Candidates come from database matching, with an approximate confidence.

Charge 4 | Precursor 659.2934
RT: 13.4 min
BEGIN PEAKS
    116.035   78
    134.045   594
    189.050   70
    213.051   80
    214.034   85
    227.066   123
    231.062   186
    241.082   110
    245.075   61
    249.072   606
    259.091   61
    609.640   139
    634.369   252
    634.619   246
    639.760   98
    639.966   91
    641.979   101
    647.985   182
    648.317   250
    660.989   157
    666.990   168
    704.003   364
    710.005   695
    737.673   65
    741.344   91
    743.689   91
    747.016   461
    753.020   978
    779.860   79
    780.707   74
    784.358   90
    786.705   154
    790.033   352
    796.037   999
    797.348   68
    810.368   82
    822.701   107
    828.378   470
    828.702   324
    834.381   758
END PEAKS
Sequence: EEGGLRGEKRKRDAEDDGEEEDD, 90%
Matched intensity: 65% | Cleavages seen: 9 of 22 | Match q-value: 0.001 | Protein match: Acidic leucine-rich nuclear phosphoprotein 32 family member E (ANP32E, Q9BTT0) | Protein positions: 246-268 | Taxon: Homo sapiens | Observed mass: 2633.144 Da | Residues the ladder does not order: G3-E8, K9-D16
Annotated peaks:
BEGIN PEAKS
    116.035   78 y1-H2O
    134.045   594 y1
    189.050   70 ?
    213.051   80 ?
    214.034   85 ?
    227.066   123 int. ED-H2O
    231.062   186 y2-H2O
    241.082   110 b2-H2O
    245.075   61 int. ED
    249.072   606 y2
    259.091   61 b2
    609.640   139 b16 3+
    634.369   252 ?
    634.619   246 ?
    639.760   98 ?
    639.966   91 ?
    641.979   101 ?
    647.985   182 b17 3+
    648.317   250 b17 3+ isotope
    660.989   157 ?
    666.990   168 b18 3+
    704.003   364 ?
    710.005   695 b19 3+
    737.673   65 ?
    741.344   91 ?
    743.689   91 ?
    747.016   461 ?
    753.020   978 b20 3+
    779.860   79 ?
    780.707   74 ?
    784.358   90 ?
    786.705   154 ?
    790.033   352 ?
    796.037   999 b21 3+
    797.348   68 ?
    810.368   82 b8-H2O
    822.701   107 ?
    828.378   470 b8
    828.702   324 ?
    834.381   758 b22 3+
END PEAKS

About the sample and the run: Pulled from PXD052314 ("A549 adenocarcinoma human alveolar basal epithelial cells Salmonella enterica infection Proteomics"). Species listed for the study: Escherichia coli and Homo sapiens. Sample conditions: strain: A549; material: cells. No protease step here; the peptides were measured undigested. How were the spectra acquired? On Orbitrap Exploris 480, using HCD.